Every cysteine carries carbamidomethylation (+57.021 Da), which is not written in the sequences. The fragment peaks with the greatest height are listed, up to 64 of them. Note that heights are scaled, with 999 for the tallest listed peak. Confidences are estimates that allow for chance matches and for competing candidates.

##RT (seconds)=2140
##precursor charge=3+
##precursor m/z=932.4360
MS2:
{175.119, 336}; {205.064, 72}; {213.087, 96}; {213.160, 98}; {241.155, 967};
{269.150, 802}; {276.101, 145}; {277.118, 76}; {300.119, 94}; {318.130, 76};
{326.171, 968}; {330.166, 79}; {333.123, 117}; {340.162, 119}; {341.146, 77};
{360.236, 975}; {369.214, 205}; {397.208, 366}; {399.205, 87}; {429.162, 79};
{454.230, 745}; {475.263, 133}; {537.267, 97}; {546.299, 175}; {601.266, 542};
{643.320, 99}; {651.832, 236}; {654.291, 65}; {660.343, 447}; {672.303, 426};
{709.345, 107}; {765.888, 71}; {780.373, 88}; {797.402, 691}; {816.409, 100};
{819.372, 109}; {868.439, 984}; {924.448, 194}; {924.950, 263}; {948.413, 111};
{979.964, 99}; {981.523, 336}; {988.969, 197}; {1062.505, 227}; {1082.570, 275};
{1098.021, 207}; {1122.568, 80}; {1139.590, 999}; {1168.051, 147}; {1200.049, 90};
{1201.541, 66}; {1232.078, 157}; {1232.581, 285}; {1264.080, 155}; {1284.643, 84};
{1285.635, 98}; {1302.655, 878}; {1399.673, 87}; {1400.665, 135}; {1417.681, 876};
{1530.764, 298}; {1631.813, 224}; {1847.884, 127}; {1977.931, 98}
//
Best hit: [Delta:H(2)C(2)]-IEGAGM[Oxidation]AFESETIDYGTIAHNADGKR (confidence 0.90)
PTMs: an acetaldehyde adduct on the N-terminus and oxidation on M6 | Theoretical neutral mass: 2794.2868 Da | Share of listed intensity explained: 97% | Backbone bonds with an ion: 22 of 25 | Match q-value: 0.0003 | Protein: DUF1573 domain-containing protein (Fjoh_1722, A5FJ62) | Residues: 36-61 | Species: Flavobacterium johnsoniae
Ion assignments: 175.12 -> y1; 360.24 -> y3; 475.26 -> y4; 546.30 -> y5; 660.34 -> y6; 797.40 -> y7; 399.21 -> y7^2+; 868.44 -> y8; 981.52 -> y9; 1082.57 -> y10; 1139.59 -> y11; 1302.66 -> y12; 651.83 -> y12^2+; 1417.68 -> y13; 709.35 -> y13^2+; 1530.76 -> y14; 765.89 -> y14^2+; 1631.81 -> y15; 816.41 -> y15^2+; 1847.88 -> y17; 924.45 -> y17^2+; 988.97 -> y18^2+; 1062.51 -> y19^2+; 1098.02 -> y20^2+; 1200.05 -> y22^2+; 1264.08 -> y24^2+; 269.15 -> b2; 326.17 -> b3; 397.21 -> b4; 454.23 -> b5; 601.27 -> b6; 672.30 -> b7; 819.37 -> b8; 948.41 -> b9; 643.32 -> y6-NH3; 780.37 -> y7-NH3; 1122.57 -> y11-NH3; 1284.64 -> y12-H2O; 1285.64 -> y12-NH3; 1399.67 -> y13-H2O; 1400.67 -> y13-NH3; 979.96 -> y18-H2O^2+; 1168.05 -> y22-CH4SO^2+; 1232.08 -> y24-CH4SO^2+; 537.27 -> b6-CH4SO; 654.29 -> b7-H2O; 1201.54 -> b12-CH4SO; 241.16 -> a2; 369.21 -> a4; 205.06 -> internal GM[Oxidation]; 276.10 -> internal AGM[Oxidation]; 277.12 -> internal FE; 300.12 -> internal SET-H2O; 318.13 -> internal SET; 330.17 -> internal TID; 333.12 -> internal GAGM[Oxidation]; 924.95 -> y17^2+ 13C; 1232.58 -> y24-CH4SO^2+ 13C

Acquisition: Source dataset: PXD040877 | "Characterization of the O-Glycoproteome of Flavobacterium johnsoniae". Biological source: Flavobacterium johnsoniae UW101. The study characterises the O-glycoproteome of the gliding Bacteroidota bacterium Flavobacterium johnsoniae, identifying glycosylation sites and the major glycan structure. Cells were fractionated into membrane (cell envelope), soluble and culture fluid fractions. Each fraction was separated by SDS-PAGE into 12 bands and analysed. Sample conditions: strain: UW101; extract: SDS-PAGE gel bands, trypsin digest. Protease used: trypsin. Instrument used: Orbitrap Fusion Lumos.